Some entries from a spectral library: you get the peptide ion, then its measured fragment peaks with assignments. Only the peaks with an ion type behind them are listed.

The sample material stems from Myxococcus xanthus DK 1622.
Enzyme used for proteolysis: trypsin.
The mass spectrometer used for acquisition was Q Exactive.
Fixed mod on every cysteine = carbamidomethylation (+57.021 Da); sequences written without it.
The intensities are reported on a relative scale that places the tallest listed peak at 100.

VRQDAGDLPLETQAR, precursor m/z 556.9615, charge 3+
mz 120.081 abund 15.6 b2-NH3++ / mz 175.119 abund 20.4 y1+ / mz 371.674 abund 4.8 b7++ / mz 407.725 abund 24.4 y7++ /
mz 475.262 abund 21.0 y4+ / mz 499.259 abund 6.0 b4+ / mz 604.304 abund 41.1 y5+ / mz 610.291 abund 5.2 b6-NH3+ /
mz 717.387 abund 28.5 y6+ / mz 742.348 abund 100.0 b7+ / mz 814.441 abund 54.4 y7+ / mz 855.431 abund 28.2 b8+
ID confidence: 99%

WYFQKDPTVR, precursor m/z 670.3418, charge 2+
mz 101.071 abund 14.9 imm. Q / mz 120.081 abund 38.6 imm. F / mz 136.076 abund 22.1 imm. Y / mz 159.092 abund 21.3 imm. W /
mz 175.119 abund 39.9 y1+ / mz 322.154 abund 48.4 a2+ / mz 350.150 abund 25.1 b2+ / mz 472.288 abund 100.0 y4+ /
mz 495.774 abund 15.2 y8++ / mz 577.305 abund 15.6 y9++ / mz 587.309 abund 15.0 y5+ / mz 715.408 abund 20.6 y6+ /
mz 843.469 abund 21.0 y7+ / mz 868.402 abund 7.0 b6+ / mz 990.537 abund 30.5 y8+
ID confidence: 99%

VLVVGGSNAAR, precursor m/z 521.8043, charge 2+
mz 86.097 abund 31.4 imm. L/I / mz 117.066 abund 2.2 int. GS-CO / mz 145.061 abund 6.1 int. GS / mz 171.149 abund 21.8 int. VV-CO /
mz 175.119 abund 8.0 y1+ / mz 185.165 abund 60.2 a2+ / mz 199.144 abund 7.9 int. VV / mz 213.160 abund 100.0 b2+ /
mz 246.156 abund 2.4 y2+ / mz 256.166 abund 2.6 int. VVG / mz 312.228 abund 21.4 b3+ / mz 366.192 abund 1.3 y8++ /
mz 369.250 abund 1.1 int. LVVG / mz 431.235 abund 1.2 y4+ / mz 518.269 abund 2.6 y5+ / mz 575.287 abund 10.7 y6+ /
mz 615.285 abund 1.2 y7-NH3+ / mz 632.311 abund 71.7 y7+ / mz 714.358 abund 1.3 y8-NH3+ / mz 731.379 abund 55.6 y8+ /
mz 830.447 abund 36.6 y9+ / mz 943.527 abund 2.5 y10+
ID confidence: 99%

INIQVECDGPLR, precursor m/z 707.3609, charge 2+
mz 101.071 abund 5.9 imm. Q / mz 175.119 abund 14.7 y1+ / mz 183.149 abund 3.8 int. PL-CO / mz 200.139 abund 16.9 a2+ /
mz 211.108 abund 11.4 b2-NH3+ / mz 211.144 abund 3.1 int. PL / mz 228.134 abund 100.0 b2+ / mz 242.150 abund 19.7 int. IQ /
mz 313.222 abund 1.2 a3+ / mz 324.192 abund 3.7 b3-NH3+ / mz 341.218 abund 16.4 b3+ / mz 356.191 abund 7.7 int. NIQ /
mz 385.256 abund 3.8 y3+ / mz 442.278 abund 37.4 y4+ / mz 452.253 abund 3.2 b4-NH3+ / mz 455.261 abund 4.8 int. NIQV /
mz 469.277 abund 3.3 b4+ / mz 528.250 abund 5.3 y9-H2O++ / mz 537.258 abund 1.3 y9++ / mz 551.315 abund 2.3 b5-NH3+ /
mz 557.305 abund 7.0 y5+ / mz 717.334 abund 14.4 y6+ / mz 828.359 abund 3.9 y7-H2O+ / mz 846.377 abund 40.0 y7+ /
mz 945.445 abund 48.9 y8+ / mz 1055.490 abund 5.6 y9-H2O+ / mz 1056.475 abund 12.2 y9-NH3+ / mz 1073.504 abund 29.7 y9+ /
mz 1186.590 abund 16.1 y10+
ID confidence: 99%

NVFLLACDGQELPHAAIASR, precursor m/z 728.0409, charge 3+
mz 157.133 abund 5.8 int. LA-CO / mz 175.119 abund 14.6 y1+ / mz 183.149 abund 4.5 int. LP-CO / mz 185.128 abund 5.6 int. LA /
mz 186.089 abund 6.9 int. GQ / mz 186.124 abund 70.5 a2+ / mz 199.180 abund 4.8 int. LL-CO / mz 211.144 abund 6.0 int. LP /
mz 214.119 abund 50.0 b2+ / mz 227.175 abund 5.0 int. LL / mz 232.075 abund 4.5 int. AC / mz 233.165 abund 17.4 int. FL-CO /
mz 247.144 abund 3.9 int. VF / mz 261.160 abund 19.8 int. FL / mz 262.152 abund 5.1 y2+ / mz 276.065 abund 5.3 int. CD /
mz 315.129 abund 5.0 int. GQE / mz 333.189 abund 17.3 y3+ / mz 343.174 abund 3.7 b3-H2O+ / mz 344.161 abund 4.1 b3-NH3+ /
mz 361.187 abund 59.5 b3+ / mz 363.204 abund 4.6 y7++ / mz 374.243 abund 7.5 int. FLL / mz 411.732 abund 7.3 y8++ /
mz 446.274 abund 10.6 y4+ / mz 461.144 abund 4.8 int. CDGQ / mz 474.271 abund 14.3 b4+ / mz 517.311 abund 16.7 y5+ /
mz 588.349 abund 16.0 y6+ / mz 625.337 abund 13.1 y12++ / mz 682.848 abund 6.8 y13++ / mz 725.409 abund 7.3 y7+ /
mz 753.862 abund 3.6 y14-H2O++ / mz 754.352 abund 3.6 y14-NH3++ / mz 762.864 abund 15.6 y14++ / mz 798.385 abund 21.6 y15++ /
mz 822.458 abund 100.0 y8+ / mz 854.927 abund 12.5 y16++ / mz 911.463 abund 4.5 y17++ / mz 935.542 abund 19.1 y9+ /
mz 984.998 abund 3.8 y18++ / mz 1064.585 abund 15.9 y10+ / mz 1249.667 abund 10.4 y12+ / mz 1364.690 abund 8.4 y13+
ID confidence: 99%